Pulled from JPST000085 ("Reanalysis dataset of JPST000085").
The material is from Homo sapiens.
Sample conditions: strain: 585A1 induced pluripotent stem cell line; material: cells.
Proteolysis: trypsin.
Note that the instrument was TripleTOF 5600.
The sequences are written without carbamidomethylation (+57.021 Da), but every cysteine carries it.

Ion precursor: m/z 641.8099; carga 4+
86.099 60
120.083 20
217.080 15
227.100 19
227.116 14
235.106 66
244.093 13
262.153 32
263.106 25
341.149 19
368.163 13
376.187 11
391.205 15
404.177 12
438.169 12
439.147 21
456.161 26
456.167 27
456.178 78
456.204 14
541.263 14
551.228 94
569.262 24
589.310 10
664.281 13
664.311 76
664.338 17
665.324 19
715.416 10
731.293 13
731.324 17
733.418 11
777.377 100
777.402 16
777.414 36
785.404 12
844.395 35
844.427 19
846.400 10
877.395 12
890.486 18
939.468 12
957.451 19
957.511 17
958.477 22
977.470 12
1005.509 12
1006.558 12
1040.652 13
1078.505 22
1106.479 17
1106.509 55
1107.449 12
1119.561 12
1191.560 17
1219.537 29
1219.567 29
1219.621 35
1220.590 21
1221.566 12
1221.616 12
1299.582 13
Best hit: DFLSCRPTEIPENDILLCESR - almost certain
Precursor error: +2.3 ppm | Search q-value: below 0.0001 | Organism: Homo sapiens | Measured neutral mass: 2563.210 Da
Ion assignments: 262.153 = y2+, 551.228 = y4+, 664.311 = y5+, 777.402 = y6+, 890.486 = y7+, 1005.509 = y8+, 1119.561 = y9+, 263.106 = b2+, 376.187 = b3+, 977.470 = b8+, 1106.479 = b9+, 1219.567 = b10+, 1299.582 = b11-NH3+, 1078.505 = b18-H2O++, 235.106 = a2+, 341.149 = int. PEN, 404.177 = int. SCR, 456.178 = int. PEND, 569.262 = int. PENDI, 86.099 = immonium L/I, 120.083 = immonium F